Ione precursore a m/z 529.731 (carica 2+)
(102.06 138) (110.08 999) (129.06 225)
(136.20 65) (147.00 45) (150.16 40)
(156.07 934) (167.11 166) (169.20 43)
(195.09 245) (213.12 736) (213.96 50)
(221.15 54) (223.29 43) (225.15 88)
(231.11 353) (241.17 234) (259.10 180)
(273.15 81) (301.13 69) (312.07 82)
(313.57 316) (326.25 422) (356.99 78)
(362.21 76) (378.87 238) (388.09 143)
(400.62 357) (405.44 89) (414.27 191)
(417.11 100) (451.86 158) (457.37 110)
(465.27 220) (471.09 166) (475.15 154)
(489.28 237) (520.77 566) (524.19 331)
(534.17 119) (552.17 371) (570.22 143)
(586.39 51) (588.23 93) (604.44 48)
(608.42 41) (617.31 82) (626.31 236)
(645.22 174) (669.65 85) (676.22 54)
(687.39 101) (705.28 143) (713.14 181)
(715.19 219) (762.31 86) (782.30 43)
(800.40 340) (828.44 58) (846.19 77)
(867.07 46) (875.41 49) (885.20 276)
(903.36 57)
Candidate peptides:
#1 EESSHYIGH (99%)
Elemental formula: C45H63N13O17
Calculated monoisotopic mass: 1057.4465 Da
Observed mass: 1057.447 Da
Annotation:
y1+: 156.07
y2+: 213.12
y3+: 326.25
y4+: 489.28
y5+: 626.31
y5++: 313.57
y7+: 800.40
y7++: 400.62
y8++: 465.27
b2+: 259.10
b5+: 570.22
b8+: 903.36
y2-H2O+: 195.09
y7-H2O+: 782.30
b2-H2O+: 241.17
b5-H2O+: 552.17
b6-H2O+: 715.19
b7-H2O+: 828.44
a1+: 102.06
a2+: 231.11
a6+: 705.28
a8+: 875.41
prec-H2O++: 520.77
imm. H: 110.08
imm. Y: 136.20

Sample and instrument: Spectral libraries for DIA and PRM assays of viral proteins were also generated. The digest was prepared with trypsin. The instrument in this experiment was Orbitrap Fusion Lumos. Fragment masses are of low resolution, good to about 0.5 m/z.